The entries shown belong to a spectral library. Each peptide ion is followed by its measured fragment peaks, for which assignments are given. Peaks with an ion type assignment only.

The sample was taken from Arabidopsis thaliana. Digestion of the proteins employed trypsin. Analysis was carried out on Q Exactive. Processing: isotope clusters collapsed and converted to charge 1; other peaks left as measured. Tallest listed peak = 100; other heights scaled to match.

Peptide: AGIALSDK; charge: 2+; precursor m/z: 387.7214
129.066(5) b2|129.103(12) y1-H2O|
130.087(4) y1-NH3|143.118(6) internal-GI-CO|
147.113(10) y1|157.134(10) internal-IA-CO|
171.113(2) internal-GI|185.129(6) internal-IA|
242.150(13) b3|262.140(10) y2|
313.187(3) b4|331.161(2) y3-H2O|
349.172(34) y3|444.246(3) y4-H2O|
462.257(32) y4|515.285(4) y5-H2O|
533.294(100) y5|646.377(19) y6|
703.399(40) y7
Confidence: firm